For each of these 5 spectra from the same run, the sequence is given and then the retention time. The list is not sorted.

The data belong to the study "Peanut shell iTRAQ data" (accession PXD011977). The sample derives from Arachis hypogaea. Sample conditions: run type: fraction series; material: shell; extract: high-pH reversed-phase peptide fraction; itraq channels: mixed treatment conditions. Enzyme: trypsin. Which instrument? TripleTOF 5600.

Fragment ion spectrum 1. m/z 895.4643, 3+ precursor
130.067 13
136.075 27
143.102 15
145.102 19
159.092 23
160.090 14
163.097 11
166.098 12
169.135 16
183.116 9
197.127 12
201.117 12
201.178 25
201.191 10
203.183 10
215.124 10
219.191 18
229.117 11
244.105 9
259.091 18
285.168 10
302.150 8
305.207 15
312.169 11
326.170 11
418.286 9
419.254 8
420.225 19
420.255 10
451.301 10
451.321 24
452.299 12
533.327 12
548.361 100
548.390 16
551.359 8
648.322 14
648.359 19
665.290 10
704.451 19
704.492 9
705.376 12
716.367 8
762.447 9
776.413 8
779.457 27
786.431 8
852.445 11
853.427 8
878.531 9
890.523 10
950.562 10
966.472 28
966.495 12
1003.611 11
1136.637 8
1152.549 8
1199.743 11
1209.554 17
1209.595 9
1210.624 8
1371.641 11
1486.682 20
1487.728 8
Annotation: 548.361 (y(2)+), 136.075 (immonium Y), 451.321 (y(1)+), 159.092 (immonium W), 420.225 (b(1)+), 704.451 (y(4)+), 305.207 (intact tag), 533.327 (b(2)+), 1371.641 (b(9)+), 1003.611 (y(6)+), 1199.743 (y(8)+), 890.523 (y(5)+)
Proposed sequence: (+304.21)-DLNGFNWGYNPVLWGVPK(+304.21) - near certain
Eluted at 53.8 min

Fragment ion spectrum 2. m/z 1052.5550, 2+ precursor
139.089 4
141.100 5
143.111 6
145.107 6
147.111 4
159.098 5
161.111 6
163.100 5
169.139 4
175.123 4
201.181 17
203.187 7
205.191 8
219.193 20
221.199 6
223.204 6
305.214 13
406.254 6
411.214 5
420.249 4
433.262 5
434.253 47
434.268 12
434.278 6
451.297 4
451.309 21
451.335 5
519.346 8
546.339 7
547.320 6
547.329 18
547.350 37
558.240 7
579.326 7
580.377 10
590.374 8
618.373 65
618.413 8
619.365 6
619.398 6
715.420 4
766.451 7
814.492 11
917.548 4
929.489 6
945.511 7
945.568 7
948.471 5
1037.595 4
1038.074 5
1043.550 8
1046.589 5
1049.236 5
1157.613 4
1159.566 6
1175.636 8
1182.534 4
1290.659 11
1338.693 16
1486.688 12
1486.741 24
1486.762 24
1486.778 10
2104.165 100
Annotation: 618.373 (b(3)+), 434.253 (b(1)+), 1486.762 (y(9)+), 451.309 (y(1)+), 547.329 (b(2)+), 1338.693 (b(9)+), 305.214 (intact tag), 814.492 (b(5)+), 1290.659 (y(7)+), 580.377 (y(2)+), 1175.636 (b(8)+), 590.374 (a(3)+), 519.346 (a(2)+), 1043.550 (precursor-H2O++), 945.511 (b(6)+), 766.451 (y(3)+), 434.278 (y(1)-NH3+), 929.489 (y(4)+), 619.365 (b(3)+ isotope), 1159.566 (y(6)+), 406.254 (a(1)+), 1046.589 (b(7)+), 917.548 (a(6)+), 1157.613 (b(8)-H2O+), 715.420 (b(4)+)
Proposed sequence: (+304.21)-EIAPVMTEYWEK(+304.21) - near certain
Eluted at 33.3 min

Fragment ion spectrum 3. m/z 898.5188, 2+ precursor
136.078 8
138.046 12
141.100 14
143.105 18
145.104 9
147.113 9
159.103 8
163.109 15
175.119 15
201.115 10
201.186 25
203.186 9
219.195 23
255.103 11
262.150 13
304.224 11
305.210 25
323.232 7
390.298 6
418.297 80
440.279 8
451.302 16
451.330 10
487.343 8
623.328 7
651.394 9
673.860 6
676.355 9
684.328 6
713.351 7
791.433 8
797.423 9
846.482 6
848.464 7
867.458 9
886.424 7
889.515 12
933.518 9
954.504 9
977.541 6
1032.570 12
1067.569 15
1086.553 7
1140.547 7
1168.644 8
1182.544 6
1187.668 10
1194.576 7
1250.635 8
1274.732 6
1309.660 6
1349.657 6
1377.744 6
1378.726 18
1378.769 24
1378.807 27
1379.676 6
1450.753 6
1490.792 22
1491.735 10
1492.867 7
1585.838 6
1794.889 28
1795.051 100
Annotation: 418.297 (b(1)+), 305.210 (intact tag), 1378.769 (y(10)+), 1067.569 (y(7)+), 889.515 (precursor-H2O++), 451.330 (y(1)+), 867.458 (y(5)+), 954.504 (y(6)+), 651.394 (y(3)+), 487.343 (a(2)+), 1168.644 (y(8)+), 390.298 (a(1)+), 1274.732 (b(9)+)
Proposed sequence: (+304.21)-LPLTLSESEAK(+304.21) - near certain
Eluted at 23.2 min

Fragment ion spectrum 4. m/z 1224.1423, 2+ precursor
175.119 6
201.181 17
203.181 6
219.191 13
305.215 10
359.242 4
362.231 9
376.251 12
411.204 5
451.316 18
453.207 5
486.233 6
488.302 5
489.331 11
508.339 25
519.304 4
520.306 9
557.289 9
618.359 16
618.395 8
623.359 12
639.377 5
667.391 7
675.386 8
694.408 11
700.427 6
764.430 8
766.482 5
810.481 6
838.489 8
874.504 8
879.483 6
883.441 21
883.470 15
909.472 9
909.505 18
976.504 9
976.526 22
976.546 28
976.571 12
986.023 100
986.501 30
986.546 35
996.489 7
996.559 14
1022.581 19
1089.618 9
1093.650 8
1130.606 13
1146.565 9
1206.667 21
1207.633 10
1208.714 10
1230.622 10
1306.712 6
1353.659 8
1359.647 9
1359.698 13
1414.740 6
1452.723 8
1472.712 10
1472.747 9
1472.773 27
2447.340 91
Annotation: 508.339 (y(2)+), 883.441 (b(6)+), 451.316 (y(1)+), 996.559 (b(7)+), 1359.698 (b(10)+), 1230.622 (b(9)+), 305.215 (intact tag), 520.306 (b(3)+), 1472.747 (b(11)+), 362.231 (b(1)+), 667.391 (b(4)+), 639.377 (a(4)+)
Proposed sequence: (+304.21)-GGTFTDIYAEIPGQANGK(+304.21) - near certain
Eluted at 32.0 min

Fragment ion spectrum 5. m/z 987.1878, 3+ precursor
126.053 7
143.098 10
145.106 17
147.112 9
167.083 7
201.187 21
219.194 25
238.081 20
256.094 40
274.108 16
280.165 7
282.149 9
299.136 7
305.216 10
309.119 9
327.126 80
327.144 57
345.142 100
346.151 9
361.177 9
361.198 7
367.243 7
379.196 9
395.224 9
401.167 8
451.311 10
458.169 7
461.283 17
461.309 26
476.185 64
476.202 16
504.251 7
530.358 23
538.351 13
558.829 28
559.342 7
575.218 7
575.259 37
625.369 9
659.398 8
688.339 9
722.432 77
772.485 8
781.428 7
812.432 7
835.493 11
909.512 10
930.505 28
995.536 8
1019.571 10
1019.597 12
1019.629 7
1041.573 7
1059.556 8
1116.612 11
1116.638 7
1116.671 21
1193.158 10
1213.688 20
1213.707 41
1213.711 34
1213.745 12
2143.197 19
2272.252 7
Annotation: 345.142 (b(4)+), 327.126 (b(4)-H2O+), 722.432 (y(4)+), 476.185 (b(5)+), 256.094 (b(3)-H2O+), 575.259 (b(6)+), 1213.711 (y(9)+), 558.829 (y(8)++), 930.505 (internal-PK(+304.21)PSSE), 530.358 (internal-PK(+304.21)), 1116.671 (y(8)+), 2143.197 (y(15)+), 274.108 (b(3)+), 538.351 (y(2)+), 1019.597 (y(7)+), 835.493 (y(5)+), 305.216 (intact tag), 451.311 (y(1)+), 1193.158 (y(17)++), 379.196 (internal-PPPS), 395.224 (internal-PPSL), 688.339 (b(7)+), 625.369 (y(3)+), 346.151 (b(4)+ isotope), 772.485 (internal-LEPK(+304.21)), 401.167 (internal-PSSE), 659.398 (internal-EPK(+304.21)), 458.169 (b(5)-H2O+), 2272.252 (y(16)+)
Proposed sequence: (+42.01)-GSSAMVLEPK(+304.21)PSSEPPPSLPSSK(+304.21) - near certain
Eluted at 21.7 min